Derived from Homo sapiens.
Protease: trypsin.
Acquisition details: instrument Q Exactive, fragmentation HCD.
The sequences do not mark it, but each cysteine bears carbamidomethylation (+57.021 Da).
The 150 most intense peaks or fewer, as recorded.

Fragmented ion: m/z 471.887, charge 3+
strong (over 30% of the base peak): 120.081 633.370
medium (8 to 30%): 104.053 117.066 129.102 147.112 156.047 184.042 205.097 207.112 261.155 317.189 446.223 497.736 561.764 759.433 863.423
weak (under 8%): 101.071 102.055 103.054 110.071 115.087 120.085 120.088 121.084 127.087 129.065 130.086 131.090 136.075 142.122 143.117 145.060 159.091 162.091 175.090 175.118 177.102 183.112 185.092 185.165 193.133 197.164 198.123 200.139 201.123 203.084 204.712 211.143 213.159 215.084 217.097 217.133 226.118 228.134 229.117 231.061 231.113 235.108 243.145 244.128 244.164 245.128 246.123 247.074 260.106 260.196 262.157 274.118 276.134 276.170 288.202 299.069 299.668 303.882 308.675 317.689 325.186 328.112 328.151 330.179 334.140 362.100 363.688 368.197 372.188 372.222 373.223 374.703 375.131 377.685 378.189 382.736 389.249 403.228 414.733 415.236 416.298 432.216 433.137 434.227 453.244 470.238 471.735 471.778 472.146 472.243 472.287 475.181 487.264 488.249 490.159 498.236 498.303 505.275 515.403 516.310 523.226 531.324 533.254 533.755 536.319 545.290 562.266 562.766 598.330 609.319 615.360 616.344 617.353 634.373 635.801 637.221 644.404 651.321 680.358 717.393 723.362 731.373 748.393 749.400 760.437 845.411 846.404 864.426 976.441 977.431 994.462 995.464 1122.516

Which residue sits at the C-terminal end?
Lysine (K)

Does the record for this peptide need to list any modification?
None.

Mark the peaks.
y1 +K (147.11), y2 +N (261.16), y3 +K (389.25), y4 +F (536.32), y5 +P (633.37), y5(2+) (317.19), y6 +D (748.39), y6(2+) (374.70), y7 +D (863.42), y7(2+) (432.22), y8 +M (994.46), y8(2+) (497.74), y9(2+) +A (533.25), y10 +G (1122.52), y10(2+) (561.76), b2 +GS (145.06), y1-H2O (129.10), y1-NH3 (130.09), y2-H2O (243.15), y2-NH3 (244.13), y3-NH3 (372.22), y5-NH3 (616.34), y5-NH3(2+) (308.68), y6-NH3 (731.37), y7-H2O (845.41), y8-NH3 (977.43), b3-H2O (274.12), a2 (117.07), int(GA-CO) (101.07), int(GA) (129.07), int(AM-CO) (175.09), int(FG-CO) (177.10), int(AM) (203.08), int(FG) (205.10), int(SF-CO) (207.11), int(SF-H2O) (217.10), int(PF-CO) (217.13), int(DD) (231.06), int(SF) (235.11), int(PF) (245.13), int(MD) (247.07), int(GAM) (260.11), int(FGA) (276.13), int(FK) (276.17), int(DDP) (328.11), int(MDD) (362.10), int(PFK) (373.22), int(GAMD) (375.13), int(AMDD) (433.14), int(DDPF) (475.18), int(PFKN) (487.26), int(DPFK) (488.25), M immonium (104.05), F immonium (120.08), F immonium+i (121.08), y1-NH3+i (131.09), y2+i (262.16), y5(2+)+i (317.69), y8(2+)+i (498.24), y9(2+)+i (533.76), y10(2+)+i (562.27), y10(2+)+2i (562.77), y5+i (634.37), y6+i (749.40), y7+i (864.43), y8+i (995.46)

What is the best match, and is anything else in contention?
GSFGAMDDPFKNK (prob. 0.99)

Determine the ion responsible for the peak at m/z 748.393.
Ion: y6. m/z: 748.393. Corresponds to the last 6 residues (DPFKNK), charge 1+.